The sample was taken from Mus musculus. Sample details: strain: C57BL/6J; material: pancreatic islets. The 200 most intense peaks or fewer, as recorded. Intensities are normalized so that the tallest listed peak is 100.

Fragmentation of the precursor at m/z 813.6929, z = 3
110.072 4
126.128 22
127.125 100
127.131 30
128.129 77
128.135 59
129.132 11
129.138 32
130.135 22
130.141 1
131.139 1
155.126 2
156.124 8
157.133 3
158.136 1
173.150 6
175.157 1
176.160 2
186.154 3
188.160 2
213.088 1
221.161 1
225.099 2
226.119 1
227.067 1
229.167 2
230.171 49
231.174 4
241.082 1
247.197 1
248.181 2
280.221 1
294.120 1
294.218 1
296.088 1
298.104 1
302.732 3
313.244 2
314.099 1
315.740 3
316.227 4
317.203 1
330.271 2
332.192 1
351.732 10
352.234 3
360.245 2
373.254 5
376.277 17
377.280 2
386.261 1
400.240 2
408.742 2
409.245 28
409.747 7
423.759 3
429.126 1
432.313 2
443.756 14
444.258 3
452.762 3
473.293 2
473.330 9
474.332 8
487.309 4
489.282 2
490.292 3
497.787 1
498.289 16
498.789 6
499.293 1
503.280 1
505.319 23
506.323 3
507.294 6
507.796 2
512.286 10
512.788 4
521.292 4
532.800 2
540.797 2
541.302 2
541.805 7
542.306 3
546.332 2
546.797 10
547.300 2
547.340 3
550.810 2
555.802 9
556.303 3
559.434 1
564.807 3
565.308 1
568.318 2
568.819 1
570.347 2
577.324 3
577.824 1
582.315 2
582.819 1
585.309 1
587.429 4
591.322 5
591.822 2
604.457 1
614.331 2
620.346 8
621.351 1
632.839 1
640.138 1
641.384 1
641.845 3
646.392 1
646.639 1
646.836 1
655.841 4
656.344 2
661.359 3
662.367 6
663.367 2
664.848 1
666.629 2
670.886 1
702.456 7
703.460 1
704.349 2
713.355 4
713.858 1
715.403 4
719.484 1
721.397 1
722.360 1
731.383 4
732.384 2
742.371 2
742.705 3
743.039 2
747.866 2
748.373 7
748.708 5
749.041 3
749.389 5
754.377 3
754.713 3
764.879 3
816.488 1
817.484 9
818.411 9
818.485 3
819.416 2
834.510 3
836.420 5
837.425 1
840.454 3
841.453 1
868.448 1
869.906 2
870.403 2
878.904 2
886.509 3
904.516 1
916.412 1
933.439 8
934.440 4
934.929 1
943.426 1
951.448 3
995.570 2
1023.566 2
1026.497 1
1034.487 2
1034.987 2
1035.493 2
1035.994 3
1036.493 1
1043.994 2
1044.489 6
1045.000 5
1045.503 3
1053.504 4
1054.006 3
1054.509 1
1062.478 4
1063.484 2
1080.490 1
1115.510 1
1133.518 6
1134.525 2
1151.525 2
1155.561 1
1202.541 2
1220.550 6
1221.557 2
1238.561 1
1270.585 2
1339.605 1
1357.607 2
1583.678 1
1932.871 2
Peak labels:
y1 376.277
y2 505.319
y3 620.346
y4 749.389
b1 587.429
b1 2+ 294.218
b2 702.456
b2 2+ 351.732
b3 817.484
b3 2+ 409.245
y2-H2O 487.309
y4-H2O 731.383
y5-H3PO4 818.411
y6-H3PO4 933.439
y7-H3PO4 1062.478
y8-H3PO4 1133.518
y9-H3PO4 1220.550
y10-H3PO4 1357.607
b3-H2O 2+ 400.240
b4-H3PO4 886.509
b4-H3PO4 2+ 443.756
b5-H3PO4 1023.566
b5-H3PO4 2+ 512.286
b6-H3PO4 2+ 555.802
b7-H3PO4 2+ 591.322
b8-H3PO4 2+ 655.841
b9-H3PO4 2+ 713.355
a1 559.434
internal HS 225.099
imm. H 110.072
cleaved tag 230.171
reporter 126.128
reporter 127.125
reporter 127.131
reporter 128.129
reporter 128.135
reporter 129.132
reporter 129.138
reporter 130.135
reporter 130.141
reporter 131.139
cleaved tag isotope 231.174
b2 2+ isotope 352.234
y1 isotope 377.280
b3 2+ isotope 409.747
b4-H3PO4 2+ isotope 444.258
y2 isotope 506.323
b5-H3PO4 2+ isotope 512.788
b6-H3PO4 2+ isotope 556.303
b7-H3PO4 2+ isotope 591.822
y3 isotope 621.351
b8-H3PO4 2+ isotope 656.344
b2 isotope 703.460
b9-H3PO4 2+ isotope 713.858
y4-H2O isotope 732.384
b3 isotope 818.485
y5-H3PO4 isotope 819.416
y6-H3PO4 isotope 934.440
y7-H3PO4 isotope 1063.484
y8-H3PO4 isotope 1134.525
y9-H3PO4 isotope 1221.557
First choice: (+229.16)-K(+229.16)DDS(+79.97)HSAEDS(+79.97)EDEK(+229.16)
Probability: 0.95
Next best: -
Molecular formula: C85[13C]12H156N21[15N]3O44P2; Monoisotopic mass: 2438.0496 Da; Precursor error: +3.0 ppm; Intensity explained: 66%; From protein: Nuclear ubiquitous casein and cyclin-dependent kinase substrate 1 (Nucks1, Q80XU3); Protein's organism: Mus musculus; Order taken from the database: S4-S10